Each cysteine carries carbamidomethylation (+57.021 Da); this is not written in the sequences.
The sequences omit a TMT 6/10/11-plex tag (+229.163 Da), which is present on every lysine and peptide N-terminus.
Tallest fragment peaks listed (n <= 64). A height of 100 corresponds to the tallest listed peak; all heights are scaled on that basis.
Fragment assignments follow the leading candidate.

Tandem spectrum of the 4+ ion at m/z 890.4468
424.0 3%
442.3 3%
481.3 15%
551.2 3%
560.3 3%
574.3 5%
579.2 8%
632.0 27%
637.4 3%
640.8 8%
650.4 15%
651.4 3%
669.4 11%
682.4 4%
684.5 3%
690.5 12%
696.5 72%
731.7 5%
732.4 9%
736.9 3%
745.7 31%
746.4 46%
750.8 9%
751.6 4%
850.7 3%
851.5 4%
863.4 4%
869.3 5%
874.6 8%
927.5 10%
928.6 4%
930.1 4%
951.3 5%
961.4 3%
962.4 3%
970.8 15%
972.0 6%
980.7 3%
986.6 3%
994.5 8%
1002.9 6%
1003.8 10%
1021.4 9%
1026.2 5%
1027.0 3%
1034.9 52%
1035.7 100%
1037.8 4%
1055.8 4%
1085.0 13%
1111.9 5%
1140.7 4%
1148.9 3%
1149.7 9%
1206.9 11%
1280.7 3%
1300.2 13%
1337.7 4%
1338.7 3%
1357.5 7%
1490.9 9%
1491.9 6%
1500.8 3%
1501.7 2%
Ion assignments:
927.5: y_8
1280.7: y_12
640.8: y_12++
1337.7: y_13
669.4: y_13++
1500.8: y_14
750.8: y_14++
986.6: y_19++
1034.9: y_20++
690.5: y_20+++
1085.0: y_21++
1206.9: y_23++
970.8: y_27+++
994.5: y_28+++
442.3: b_2
579.2: b_3
650.4: b_4
961.4: b_7
481.3: b_7++
574.3: b_8++
632.0: b_9++
696.5: b_10++
746.4: b_11++
930.1: b_15++
980.7: b_16++
1111.9: b_18++
1021.4: b_17-H2O++
1490.9: b_11 or y_28++
651.4: b_4 13C
928.6: y_8 13C
1338.7: y_13 13C
1501.7: y_14 13C
Candidate sequences: {"VLHAPVDWDEVPAEATVYGPGAQPM(+15.99)THAQAR": 0.99}
PTMs: oxidation on M25
Theoretical neutral mass: 3557.7564 Da
Backbone bonds with an ion: 15 of 30
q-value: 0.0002
Protein match: 4-alpha-glucanotransferase (PAPYR_1866, A0ABQ8UTR8)
Order not shown by the fragments: V1-L2, P5-D7, A13-A15, P20-Q23, P24-R31

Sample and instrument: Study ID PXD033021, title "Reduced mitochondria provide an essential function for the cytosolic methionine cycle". Sample organism: Paratrimastix pyriformis. The study maps the subcellular proteome of the free-living anaerobic flagellate Paratrimastix pyriformis, which has reduced mitochondria, using LOPIT. Differential centrifugation fractions were TMT-labelled, pooled into one multiplex and split into high-pH reversed-phase fractions, to assign proteins to organelles including those of one-carbon folate metabolism. Experimental condition: material: cells; tmt channels: differential centrifugation subcellular fractions (LOPIT). The peptides come from proteins digested with trypsin. Acquisition details: instrument Orbitrap Fusion, fragmentation CID. Fragment m/z values are accurate only to about 0.5.